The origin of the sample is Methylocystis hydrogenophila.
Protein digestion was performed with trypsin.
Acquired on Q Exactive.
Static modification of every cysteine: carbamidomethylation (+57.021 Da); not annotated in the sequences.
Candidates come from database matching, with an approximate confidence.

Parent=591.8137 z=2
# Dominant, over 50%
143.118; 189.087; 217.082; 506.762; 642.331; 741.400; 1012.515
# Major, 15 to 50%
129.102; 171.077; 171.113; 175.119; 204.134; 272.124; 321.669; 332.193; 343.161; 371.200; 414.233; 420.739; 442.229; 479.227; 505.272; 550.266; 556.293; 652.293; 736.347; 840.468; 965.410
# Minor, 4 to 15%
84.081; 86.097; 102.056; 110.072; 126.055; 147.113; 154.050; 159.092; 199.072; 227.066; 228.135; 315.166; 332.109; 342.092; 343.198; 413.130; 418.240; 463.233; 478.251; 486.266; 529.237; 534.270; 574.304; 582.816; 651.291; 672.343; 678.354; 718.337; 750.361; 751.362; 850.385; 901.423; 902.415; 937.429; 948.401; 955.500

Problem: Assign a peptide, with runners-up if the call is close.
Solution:
1. AVGDVVHSGSVR (99%)

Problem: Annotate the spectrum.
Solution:
ion	m/z
a2	143.118
y6	642.331
y10(2+)	506.762
y7	741.400
y10	1012.515
y5	505.272
b4	343.161
b2	171.113
y6(2+)	321.669
b5	442.229
y8	840.468
internal-VGD	272.124
y1	175.119
a5	414.233
y7(2+)	371.200
y8(2+)	420.739
y11(2+)	556.293
y4	418.240
imm H	110.072
y9(2+)	478.251
a4	315.166
y9	955.500
b7	678.354
b3	228.135
Further peaks fit a co-eluting peptide: SEDNWAM[+15.9949]QGK (2+), giving y1 147.113, y2 204.134, b2 217.082, b3 332.109, y3 332.193, y4 479.227, y5 550.266, y6 736.347, y7 850.385, y8 965.410